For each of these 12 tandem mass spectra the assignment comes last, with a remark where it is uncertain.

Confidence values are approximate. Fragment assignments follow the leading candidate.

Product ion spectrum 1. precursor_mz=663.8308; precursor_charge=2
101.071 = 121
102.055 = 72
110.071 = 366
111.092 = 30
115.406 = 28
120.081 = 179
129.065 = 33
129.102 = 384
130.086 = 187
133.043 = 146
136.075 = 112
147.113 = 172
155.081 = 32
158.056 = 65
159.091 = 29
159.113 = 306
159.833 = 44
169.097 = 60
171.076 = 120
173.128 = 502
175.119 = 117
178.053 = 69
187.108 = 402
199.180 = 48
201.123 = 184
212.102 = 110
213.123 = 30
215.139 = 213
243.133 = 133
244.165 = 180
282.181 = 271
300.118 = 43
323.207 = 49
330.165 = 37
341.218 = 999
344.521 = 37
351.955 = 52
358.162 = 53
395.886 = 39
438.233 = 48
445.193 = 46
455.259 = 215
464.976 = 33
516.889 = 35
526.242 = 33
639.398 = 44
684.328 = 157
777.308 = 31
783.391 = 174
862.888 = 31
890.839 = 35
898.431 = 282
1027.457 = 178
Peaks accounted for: imm(E) 102.055; y1-H2O 129.102; y1-NH3 130.086; y1 147.113; a2 159.113; b2-H2O 169.097; int(SI-CO) 173.128; b2 187.108; int(SI) 201.123; int(NP) 212.102; int(IE-CO) 215.139; int(IE) 243.133; y2 244.165; b3-H2O 282.181; y3-H2O 323.207; int(SIE) 330.165; y3 341.218; int(IED) 358.162; y4-NH3 438.233; int(SIED) 445.193; y4 455.259; y6 684.328; y7 783.391; y8 898.431; y9 1027.457
Candidate sequences:
1. VSIEDVNDNPPK, 99%

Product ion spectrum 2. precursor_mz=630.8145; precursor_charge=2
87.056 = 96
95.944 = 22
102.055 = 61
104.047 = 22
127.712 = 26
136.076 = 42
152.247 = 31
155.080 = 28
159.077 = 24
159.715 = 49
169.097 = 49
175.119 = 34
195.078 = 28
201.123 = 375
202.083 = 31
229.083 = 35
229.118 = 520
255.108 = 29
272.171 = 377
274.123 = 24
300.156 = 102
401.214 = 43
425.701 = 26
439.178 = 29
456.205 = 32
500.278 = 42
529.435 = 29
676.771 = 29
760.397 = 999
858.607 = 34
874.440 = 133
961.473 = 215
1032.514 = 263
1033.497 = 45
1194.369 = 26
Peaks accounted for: imm(N) 87.056; imm(E) 102.055; imm(Y) 136.076; int(AS) 159.077; y1 175.119; a2 201.123; int(SN) 202.083; b2 229.118; y2 272.171; b3 300.156; y3 401.214; y4 500.278; y6 760.397; y7 874.440; y8 961.473; y9 1032.514
Candidate sequences:
1. VEASNPYVEPR, 99%

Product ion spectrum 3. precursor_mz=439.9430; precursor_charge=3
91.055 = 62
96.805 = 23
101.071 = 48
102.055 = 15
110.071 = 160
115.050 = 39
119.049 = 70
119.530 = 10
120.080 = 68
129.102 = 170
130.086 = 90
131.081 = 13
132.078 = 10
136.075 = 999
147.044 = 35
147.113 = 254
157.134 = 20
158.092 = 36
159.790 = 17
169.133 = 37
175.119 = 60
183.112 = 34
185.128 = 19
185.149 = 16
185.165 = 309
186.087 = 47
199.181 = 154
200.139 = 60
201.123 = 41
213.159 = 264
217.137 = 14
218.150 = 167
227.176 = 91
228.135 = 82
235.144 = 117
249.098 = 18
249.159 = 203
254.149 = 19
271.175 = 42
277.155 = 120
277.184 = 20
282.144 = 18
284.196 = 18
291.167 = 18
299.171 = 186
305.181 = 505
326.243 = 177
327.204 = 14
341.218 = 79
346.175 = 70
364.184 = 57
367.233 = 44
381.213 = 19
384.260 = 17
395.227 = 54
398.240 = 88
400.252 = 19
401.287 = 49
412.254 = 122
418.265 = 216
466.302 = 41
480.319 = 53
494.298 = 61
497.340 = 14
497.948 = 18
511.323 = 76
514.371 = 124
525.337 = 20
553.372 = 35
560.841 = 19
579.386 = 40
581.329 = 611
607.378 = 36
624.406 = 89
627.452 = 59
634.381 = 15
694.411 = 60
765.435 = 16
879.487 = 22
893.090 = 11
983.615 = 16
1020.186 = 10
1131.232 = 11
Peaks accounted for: y1-H2O 129.102; y1-NH3 130.086; imm(Y) 136.075; y1 147.113; int(AI-CO) 157.134; int(NA-CO) 158.092; int(AI) 185.128; a2 185.165; int(NA) 186.087; int(LL-CO) 199.181; y2-H2O 200.139; y2-NH3 201.123; b2 213.159; y2 218.150; int(LL) 227.176; int(LN) 228.135; int(IY-CO) 249.159; int(IY) 277.155; y5++ 291.167; int(LNA) 299.171; y3 305.181; b3 326.243; int(LLN) 341.218; int(YLS-H2O) 346.175; int(YLS) 364.184; y4-H2O 400.252; int(LLNA) 412.254; y4 418.265; b5 553.372; y5 581.329; b6-NH3 607.378; b6 624.406; y6 694.411; y8 879.487
Candidate sequences:
1. LVLLNAIYLSAK, 99%

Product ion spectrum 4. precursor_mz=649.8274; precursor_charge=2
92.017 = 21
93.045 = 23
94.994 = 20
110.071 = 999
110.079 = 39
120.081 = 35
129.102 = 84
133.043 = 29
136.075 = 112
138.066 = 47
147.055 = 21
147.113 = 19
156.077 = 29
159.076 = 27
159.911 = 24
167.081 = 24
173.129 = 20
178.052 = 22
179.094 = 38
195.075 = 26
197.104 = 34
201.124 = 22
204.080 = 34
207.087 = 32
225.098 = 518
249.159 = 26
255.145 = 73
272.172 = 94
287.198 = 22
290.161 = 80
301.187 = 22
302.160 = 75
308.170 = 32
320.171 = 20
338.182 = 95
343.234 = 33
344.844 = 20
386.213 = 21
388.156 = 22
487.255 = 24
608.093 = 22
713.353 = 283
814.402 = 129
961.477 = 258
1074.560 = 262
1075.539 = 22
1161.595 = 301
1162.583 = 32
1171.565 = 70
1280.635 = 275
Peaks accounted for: imm(H) 110.071; imm(F) 120.081; int(SI-CO) 173.129; a2 197.104; int(SI) 201.124; b2-H2O 207.087; b2 225.098; y2-NH3 255.145; y2 272.172; b3-H2O 320.171; b3 338.182; y3 386.213; y4 487.255; y6 713.353; y7 814.402; y8 961.477; y9 1074.560; y10 1161.595
Candidate sequences:
1. HSIFTPETNPR, 99%

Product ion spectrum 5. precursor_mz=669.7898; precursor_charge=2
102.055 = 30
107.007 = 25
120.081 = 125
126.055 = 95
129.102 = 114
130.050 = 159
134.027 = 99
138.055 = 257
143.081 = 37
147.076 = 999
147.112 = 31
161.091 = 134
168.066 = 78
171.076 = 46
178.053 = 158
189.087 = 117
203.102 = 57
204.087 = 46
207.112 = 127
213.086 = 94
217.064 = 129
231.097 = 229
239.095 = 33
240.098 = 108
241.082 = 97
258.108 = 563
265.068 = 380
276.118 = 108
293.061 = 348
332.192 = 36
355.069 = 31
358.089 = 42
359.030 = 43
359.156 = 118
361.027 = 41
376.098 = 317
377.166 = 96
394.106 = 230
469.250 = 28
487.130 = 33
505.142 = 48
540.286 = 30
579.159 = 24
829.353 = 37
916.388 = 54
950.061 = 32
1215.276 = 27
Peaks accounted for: imm(E) 102.055; imm(F) 120.081; y1-H2O 129.102; y1 147.112; a2 161.091; b2-H2O 171.076; b2 189.087; b3-H2O 258.108; b3 276.118; y3 332.192; y4 469.250; y5 540.286; y7 829.353; y8 916.388
Candidate sequences:
1. TSSFSC[+57.0215]EAHNAK, 99%

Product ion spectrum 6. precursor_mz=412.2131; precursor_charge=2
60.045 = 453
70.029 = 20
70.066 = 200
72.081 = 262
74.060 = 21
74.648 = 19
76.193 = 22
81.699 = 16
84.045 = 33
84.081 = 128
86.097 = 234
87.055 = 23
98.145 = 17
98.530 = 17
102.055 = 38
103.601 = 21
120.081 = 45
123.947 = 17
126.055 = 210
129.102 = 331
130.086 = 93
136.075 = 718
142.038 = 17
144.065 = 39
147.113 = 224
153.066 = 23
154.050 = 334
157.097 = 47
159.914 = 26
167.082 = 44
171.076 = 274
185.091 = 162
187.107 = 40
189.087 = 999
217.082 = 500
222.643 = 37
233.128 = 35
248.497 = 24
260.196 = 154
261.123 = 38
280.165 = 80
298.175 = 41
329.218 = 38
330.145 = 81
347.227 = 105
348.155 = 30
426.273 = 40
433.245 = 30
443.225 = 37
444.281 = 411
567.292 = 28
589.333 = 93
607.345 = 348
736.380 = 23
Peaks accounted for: a1 60.045; imm(P) 70.066; imm(E-H2O) 84.045; imm(K-NH3) 84.081; imm(L/I) 86.097; imm(E) 102.055; y1-H2O 129.102; y1-NH3 130.086; imm(Y) 136.075; y1 147.113; int(PS-CO) 157.097; int(PS-H2O) 167.082; int(PS) 185.091; a2 189.087; b2 217.082; y4++ 222.643; int(YP-CO) 233.128; y2 260.196; int(YP) 261.123; int(PSI-H2O) 280.165; int(PSI) 298.175; y3-H2O 329.218; int(YPS-H2O) 330.145; y3 347.227; int(YPS) 348.155; y4-H2O 426.273; y4 444.281; y5-H2O 589.333; y5 607.345; y6 736.380
Candidate sequences:
1. SEYPSIK, 95%

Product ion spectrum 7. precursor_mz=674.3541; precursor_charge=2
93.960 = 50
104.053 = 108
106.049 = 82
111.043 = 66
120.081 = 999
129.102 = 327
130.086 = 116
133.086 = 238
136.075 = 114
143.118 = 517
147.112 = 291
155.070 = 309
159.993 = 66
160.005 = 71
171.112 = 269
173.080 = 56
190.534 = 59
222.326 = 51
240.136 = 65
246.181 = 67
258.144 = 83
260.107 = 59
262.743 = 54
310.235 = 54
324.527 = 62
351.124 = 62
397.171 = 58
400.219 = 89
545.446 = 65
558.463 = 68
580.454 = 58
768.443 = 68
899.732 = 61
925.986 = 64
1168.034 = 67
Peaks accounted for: none made
Candidate sequences: unidentified

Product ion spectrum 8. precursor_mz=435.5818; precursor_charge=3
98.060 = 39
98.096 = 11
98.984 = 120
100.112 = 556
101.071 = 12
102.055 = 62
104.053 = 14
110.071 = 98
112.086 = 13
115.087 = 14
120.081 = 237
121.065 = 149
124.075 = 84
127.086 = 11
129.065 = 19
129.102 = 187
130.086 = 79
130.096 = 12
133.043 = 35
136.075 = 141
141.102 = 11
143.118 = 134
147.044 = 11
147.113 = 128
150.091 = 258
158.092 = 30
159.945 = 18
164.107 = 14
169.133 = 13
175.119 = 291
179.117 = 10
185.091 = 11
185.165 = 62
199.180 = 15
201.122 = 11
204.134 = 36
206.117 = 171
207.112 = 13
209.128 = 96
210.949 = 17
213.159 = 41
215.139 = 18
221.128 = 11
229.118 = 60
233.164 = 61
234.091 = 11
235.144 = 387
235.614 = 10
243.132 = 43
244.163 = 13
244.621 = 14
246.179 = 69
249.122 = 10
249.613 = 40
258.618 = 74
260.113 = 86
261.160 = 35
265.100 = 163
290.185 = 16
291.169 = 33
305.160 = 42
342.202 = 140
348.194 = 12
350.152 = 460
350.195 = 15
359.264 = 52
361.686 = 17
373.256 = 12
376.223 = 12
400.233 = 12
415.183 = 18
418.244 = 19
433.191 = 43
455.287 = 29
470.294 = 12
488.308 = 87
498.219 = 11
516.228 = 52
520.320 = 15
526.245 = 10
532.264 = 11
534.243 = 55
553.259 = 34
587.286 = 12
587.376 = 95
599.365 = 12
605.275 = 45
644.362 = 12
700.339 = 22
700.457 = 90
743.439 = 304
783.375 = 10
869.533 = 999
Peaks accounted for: none made
Candidate sequences: no reliable match

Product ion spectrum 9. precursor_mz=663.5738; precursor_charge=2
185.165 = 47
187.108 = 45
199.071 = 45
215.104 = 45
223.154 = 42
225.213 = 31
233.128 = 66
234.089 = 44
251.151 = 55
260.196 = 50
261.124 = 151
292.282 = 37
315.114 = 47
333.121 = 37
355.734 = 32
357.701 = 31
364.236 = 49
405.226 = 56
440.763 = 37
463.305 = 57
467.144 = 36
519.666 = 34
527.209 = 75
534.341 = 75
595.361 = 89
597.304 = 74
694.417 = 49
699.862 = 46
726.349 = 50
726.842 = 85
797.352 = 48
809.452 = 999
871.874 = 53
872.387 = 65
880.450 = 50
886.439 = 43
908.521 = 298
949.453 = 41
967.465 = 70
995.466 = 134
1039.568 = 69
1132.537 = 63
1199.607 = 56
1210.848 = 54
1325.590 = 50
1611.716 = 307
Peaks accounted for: none made
Candidate sequences: unassigned

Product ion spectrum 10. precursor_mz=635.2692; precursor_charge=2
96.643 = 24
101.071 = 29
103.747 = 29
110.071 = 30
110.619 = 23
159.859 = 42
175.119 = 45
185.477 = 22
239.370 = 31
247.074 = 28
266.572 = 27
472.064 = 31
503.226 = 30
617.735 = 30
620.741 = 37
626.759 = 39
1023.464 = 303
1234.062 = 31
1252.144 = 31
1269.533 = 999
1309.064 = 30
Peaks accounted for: imm(Q) 101.071; y1 175.119; b2 247.074; y8-H2O++ 503.226; precursor-NH3++ 626.759; y8 1023.464; precursor 1269.533
Candidate sequences:
1. MDQC[+57.0215]ESSTRR, 60%

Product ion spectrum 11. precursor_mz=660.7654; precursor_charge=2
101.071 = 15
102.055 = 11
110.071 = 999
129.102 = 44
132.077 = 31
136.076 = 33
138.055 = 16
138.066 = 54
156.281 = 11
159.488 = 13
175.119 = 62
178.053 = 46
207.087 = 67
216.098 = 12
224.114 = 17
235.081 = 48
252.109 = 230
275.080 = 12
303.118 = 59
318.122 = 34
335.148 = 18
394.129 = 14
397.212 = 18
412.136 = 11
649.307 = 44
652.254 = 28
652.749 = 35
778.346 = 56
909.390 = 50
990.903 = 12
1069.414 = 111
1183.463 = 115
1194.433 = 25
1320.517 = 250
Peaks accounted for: imm(E) 102.055; imm(H) 110.071; y1 175.119; a2 224.114; b2-NH3 235.081; b2 252.109; int(NC[+57.0215]) 275.080; y2-NH3 318.122; y2 335.148; b3-H2O 394.129; b3 412.136; y5 649.307; precursor-NH3++ 652.254; y6 778.346; y7 909.390; y8 1069.414; y9 1183.463; precursor 1320.517
Candidate sequences:
1. HNC[+57.0215]MENSIC[+57.0215]R, 99%

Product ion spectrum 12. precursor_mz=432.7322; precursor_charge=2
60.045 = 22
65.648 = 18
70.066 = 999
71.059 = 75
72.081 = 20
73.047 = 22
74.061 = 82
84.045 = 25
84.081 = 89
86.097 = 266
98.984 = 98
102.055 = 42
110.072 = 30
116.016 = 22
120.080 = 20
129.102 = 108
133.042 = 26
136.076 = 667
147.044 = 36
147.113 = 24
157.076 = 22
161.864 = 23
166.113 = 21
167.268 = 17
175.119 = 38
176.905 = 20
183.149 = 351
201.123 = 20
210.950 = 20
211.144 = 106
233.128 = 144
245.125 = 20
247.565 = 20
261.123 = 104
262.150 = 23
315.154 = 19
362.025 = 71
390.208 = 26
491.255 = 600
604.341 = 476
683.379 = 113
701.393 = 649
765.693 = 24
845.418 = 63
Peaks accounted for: imm(S) 60.045; imm(P) 70.066; imm(T) 74.061; imm(Q-NH3) 84.045; imm(L/I) 86.097; imm(Y) 136.076; y1 175.119; int(PI-CO) 183.149; int(PI) 211.144; a2 233.128; y2-NH3 245.125; b2 261.123; y2 262.150; y3 390.208; y4 491.255; y5 604.341; y6-H2O 683.379; y6 701.393
Candidate sequences:
1. YPITQSR, 90%

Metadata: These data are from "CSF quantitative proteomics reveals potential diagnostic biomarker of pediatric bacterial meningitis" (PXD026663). The origin of the sample is Homo sapiens. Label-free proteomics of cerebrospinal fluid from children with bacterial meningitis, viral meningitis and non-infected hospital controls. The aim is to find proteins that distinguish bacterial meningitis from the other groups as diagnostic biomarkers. Proteolytic enzyme: trypsin. The instrument used was Q Exactive. Processing: isotope clusters collapsed and converted to charge 1; other peaks left as measured.